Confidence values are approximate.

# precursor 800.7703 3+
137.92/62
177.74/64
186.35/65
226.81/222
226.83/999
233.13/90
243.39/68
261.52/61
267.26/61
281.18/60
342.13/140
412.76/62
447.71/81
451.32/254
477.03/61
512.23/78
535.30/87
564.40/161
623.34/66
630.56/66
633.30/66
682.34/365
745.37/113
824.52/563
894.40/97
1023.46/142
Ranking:
1. (tmtpro)-TEM(ox)PDELAQQIPYIK(tmtpro)	near certain
Calculated monoisotopic mass: 2399.2903 Da | From protein: DNA polymerase I (polA, Q6MPP6) | Residues: 77-91 | Protein's organism: Bdellovibrio bacteriovorus | Observed mass: 2399.289 Da
Peak annotations: 342.13 -> int. PDE, 412.76 -> y4++, 451.32 -> y1, 535.30 -> b2, 564.40 -> y2, 682.34 -> b3, 824.52 -> y4, 1023.46 -> b6

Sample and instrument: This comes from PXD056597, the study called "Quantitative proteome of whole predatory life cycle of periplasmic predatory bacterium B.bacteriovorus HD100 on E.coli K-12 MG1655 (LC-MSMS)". The sample analysed here came from Bdellovibrio bacteriovorus HD100. Sample conditions: strain: HD100 and K-12 MG1655; material: cell pellet; genotype: wild type; medium: Ca/HEPES buffer. Cleaved with trypsin. For these measurements the instrument was Orbitrap Fusion Lumos.